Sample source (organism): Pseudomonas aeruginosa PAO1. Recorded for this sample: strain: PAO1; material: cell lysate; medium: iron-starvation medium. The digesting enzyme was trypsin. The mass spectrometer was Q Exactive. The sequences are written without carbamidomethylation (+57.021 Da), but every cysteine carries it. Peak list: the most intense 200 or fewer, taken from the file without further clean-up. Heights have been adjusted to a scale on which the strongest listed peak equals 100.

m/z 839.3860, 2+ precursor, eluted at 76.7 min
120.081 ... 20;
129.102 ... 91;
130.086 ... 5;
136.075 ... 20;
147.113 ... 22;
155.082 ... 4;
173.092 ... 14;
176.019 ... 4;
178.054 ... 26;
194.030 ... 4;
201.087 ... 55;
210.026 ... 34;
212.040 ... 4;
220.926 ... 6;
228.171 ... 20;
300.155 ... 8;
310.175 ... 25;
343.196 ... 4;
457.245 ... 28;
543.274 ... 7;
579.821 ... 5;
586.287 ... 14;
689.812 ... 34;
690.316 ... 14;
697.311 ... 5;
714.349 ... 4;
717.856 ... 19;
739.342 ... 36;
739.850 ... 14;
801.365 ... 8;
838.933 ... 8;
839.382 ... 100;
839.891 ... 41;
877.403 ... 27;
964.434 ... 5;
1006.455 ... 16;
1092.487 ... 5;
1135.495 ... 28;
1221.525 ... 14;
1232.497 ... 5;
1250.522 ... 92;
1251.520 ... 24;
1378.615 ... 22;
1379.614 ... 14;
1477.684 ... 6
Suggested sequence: AEVKDEEYQEFYK
Certainty: 0.99
Modified residues: none; Mass error: +0.3 ppm; Share of listed intensity explained: 88%; Cleavages seen: 11 of 12; From protein: Chaperone protein HtpG (htpG, Q9I3C5); Protein's organism: Pseudomonas aeruginosa; Measured neutral mass: 1676.757 Da; Stretches of unproven order: A1-E2
Labelled peaks:
ion	m/z
F immonium	120.081
y1-H2O	129.102
y1-NH3	130.086
Y immonium	136.075
y1	147.113
a2	173.092
b2	201.087
internal VK	228.171
b3	300.155
y2	310.175
internal VKD	343.196
y3	457.245
b5	543.274
y4	586.287
y10 2+	689.812
y10 2+ M+1	690.316
y5-NH3	697.311
y5	714.349
y11 2+	739.342
y11 2+ M+1	739.850
b7	801.365
precursor 2+	839.382
precursor 2+ M+1	839.891
y6	877.403
b8	964.434
y7	1006.455
b9	1092.487
y8	1135.495
b10	1221.525
y9-H2O	1232.497
y9	1250.522
y9 M+1	1251.520
y10	1378.615
y10 M+1	1379.614
y11	1477.684